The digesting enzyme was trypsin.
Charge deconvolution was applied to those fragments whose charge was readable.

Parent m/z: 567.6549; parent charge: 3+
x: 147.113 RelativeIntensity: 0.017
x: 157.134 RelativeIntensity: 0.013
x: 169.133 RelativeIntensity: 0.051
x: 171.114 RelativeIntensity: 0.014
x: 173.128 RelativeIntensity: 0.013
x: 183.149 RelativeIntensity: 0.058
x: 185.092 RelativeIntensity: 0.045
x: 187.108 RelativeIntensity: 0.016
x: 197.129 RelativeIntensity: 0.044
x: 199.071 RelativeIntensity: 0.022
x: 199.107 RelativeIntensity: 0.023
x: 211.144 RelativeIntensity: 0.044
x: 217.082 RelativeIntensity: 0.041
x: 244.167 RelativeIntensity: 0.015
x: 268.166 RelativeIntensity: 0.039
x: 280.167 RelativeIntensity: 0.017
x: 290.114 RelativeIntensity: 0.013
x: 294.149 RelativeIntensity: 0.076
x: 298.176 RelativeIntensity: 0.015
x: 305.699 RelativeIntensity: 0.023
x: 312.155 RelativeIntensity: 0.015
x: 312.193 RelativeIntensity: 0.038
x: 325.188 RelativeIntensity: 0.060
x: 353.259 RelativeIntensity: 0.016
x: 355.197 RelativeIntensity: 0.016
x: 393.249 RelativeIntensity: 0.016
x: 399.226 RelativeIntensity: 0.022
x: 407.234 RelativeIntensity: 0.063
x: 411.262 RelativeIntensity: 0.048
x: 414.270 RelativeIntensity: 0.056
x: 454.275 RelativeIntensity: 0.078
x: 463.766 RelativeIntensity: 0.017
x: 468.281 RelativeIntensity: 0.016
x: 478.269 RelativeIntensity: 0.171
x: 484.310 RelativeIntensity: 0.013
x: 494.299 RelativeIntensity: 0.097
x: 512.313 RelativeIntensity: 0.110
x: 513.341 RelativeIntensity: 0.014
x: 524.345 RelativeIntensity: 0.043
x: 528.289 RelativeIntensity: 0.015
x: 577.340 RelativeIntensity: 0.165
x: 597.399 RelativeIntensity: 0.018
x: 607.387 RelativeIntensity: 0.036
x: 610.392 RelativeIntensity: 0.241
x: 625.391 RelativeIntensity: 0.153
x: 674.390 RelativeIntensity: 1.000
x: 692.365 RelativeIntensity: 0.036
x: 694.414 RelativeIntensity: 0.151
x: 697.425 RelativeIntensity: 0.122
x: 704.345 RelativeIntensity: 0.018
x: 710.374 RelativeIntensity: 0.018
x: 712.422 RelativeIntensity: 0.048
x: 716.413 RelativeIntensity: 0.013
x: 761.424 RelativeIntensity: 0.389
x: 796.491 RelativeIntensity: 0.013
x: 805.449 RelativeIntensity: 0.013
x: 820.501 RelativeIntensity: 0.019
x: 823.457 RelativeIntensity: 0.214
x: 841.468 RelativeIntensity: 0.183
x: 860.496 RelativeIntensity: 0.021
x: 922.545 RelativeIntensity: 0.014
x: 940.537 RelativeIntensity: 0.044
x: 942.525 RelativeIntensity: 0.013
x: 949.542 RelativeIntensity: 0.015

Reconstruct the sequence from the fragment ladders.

The precursor m/z of 567.6549 at charge 3+ translates to a neutral mass of 1699.943 Da.

Stepping through the y ions from the C-terminus, beginning from water plus a proton (19.018):
y1 147.113: +128.095 = K
y2 294.149: +147.036 = M(+15.99)
y3 407.234: +113.085 = L/I
y4 478.269: +71.035 = A
y5 577.340: +99.071 = V
y6 674.390: +97.050 = P
y7 761.424: +87.034 = S
y8 860.496: +99.072 = V
Taking the last y ion from MH+ leaves 840.45 = an unread stretch

Take a proton (1.007) as the start and read the b series from the N-terminus:
b2 199.107: +198.100 = perhaps P + T (order unknown)
b3 312.193: +113.086 = L/I
b4 399.226: +87.033 = S
b5 512.313: +113.087 = L/I
b6 625.391: +113.078 = L/I
b7 712.422: +87.031 = S
b8 841.468: +129.046 = E
b9 940.537: +99.069 = V

The steps fix [198.100]LSLLSEVSPVALM[Oxidation]K, where a mass stands for residues that they leave open. Read L as L or I.

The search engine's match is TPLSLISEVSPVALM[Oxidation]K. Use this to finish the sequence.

198.100 = TP (calculated 198.100)
Its calculated mass is 1699.943 Da, and the precursor gives 1699.943.

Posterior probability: 0.99
What each peak is: 674.390: y6 | 761.424: y7 | 610.392: y6-CH4SO | 823.457: b8-H2O | 841.468: b8 | 478.269: y4 | 577.340: y5 | 625.391: b6 | 694.414: b7-H2O | 697.425: y7-CH4SO | 512.313: b5 | 494.299: b5-H2O | 294.149: y2 | 407.234: y3 | 183.149: internal PL-CO | 414.270: y4-CH4SO | 169.133: internal PV-CO | 411.262: internal PLSL | 712.422: b7 | 185.092: internal SP | 940.537: b9 | 197.129: internal PV | 211.144: internal PL | 524.345: internal PLSLI | 217.082: internal SE | 268.166: internal PVA | 312.193: b3 | 607.387: b6-H2O | 199.107: b2 | 199.071: internal SE-H2O | 399.226: b4 | 860.496: y8 | 597.399: a6 | 147.113: y1 | 280.167: internal PLS-H2O | 355.197: internal SPVA | 187.108: internal VS | 298.176: internal PLS | 528.289: internal PVALM[Oxidation] | 513.341: y5-CH4SO | 171.114: a2 | 796.491: y8-CH4SO